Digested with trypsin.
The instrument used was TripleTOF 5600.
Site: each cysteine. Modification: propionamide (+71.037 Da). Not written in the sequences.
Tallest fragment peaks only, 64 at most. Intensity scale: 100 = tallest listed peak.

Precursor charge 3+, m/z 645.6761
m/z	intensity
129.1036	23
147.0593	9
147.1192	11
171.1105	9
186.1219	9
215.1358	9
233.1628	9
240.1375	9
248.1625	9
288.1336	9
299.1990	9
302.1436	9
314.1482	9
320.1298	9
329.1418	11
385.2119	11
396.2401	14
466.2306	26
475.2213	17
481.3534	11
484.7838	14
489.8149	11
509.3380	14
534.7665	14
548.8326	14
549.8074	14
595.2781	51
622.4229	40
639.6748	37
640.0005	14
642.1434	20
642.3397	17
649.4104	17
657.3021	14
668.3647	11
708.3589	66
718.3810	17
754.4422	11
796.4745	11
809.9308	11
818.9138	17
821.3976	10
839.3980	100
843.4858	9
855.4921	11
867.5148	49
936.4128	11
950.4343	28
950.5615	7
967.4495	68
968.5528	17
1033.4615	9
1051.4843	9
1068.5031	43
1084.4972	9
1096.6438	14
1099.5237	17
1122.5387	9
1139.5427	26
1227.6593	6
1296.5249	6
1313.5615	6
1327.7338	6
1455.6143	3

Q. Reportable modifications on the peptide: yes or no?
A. No, none to report.

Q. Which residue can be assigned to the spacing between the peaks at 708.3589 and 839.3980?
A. Measured gap 131.0391 versus residue mass 131.0405: a match to methionine (M).

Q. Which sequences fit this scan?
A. IGKPIICATQMLESMTK
Match confidence: high, 99%

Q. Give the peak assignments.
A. y1-18 (129.1036), b2 (171.1105), internal GK (186.1219), y2 (248.1625), internal SMT (320.1298), y4 (466.2306), y8-18^2 (475.2213), b9^2 (484.7838), b5 (509.3380), y9^2 (534.7665), y5 (595.2781), b6 (622.4229), p-18^3 (639.6748), p-17^3 (640.0005), y11^2 (657.3021), y6 (708.3589), b7 (796.4745), y14^2 (818.9138), y7-18 (821.3976), y7 (839.3980), b8 (867.5148), y8-17 (950.4343), b9-18 (950.5615), y8 (967.4495), b9 (968.5528), y9-17 (1051.4843), y9 (1068.5031), y10-17 (1122.5387), y10 (1139.5427), b11 (1227.6593)

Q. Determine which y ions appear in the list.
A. y2, y4, y5, y6, y7, y8, y9, y10, y11 and y14.

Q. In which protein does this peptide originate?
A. Pyruvate kinase (A0A8C4F980), residues 336 to 352; it is shared, with other genes numbering 8.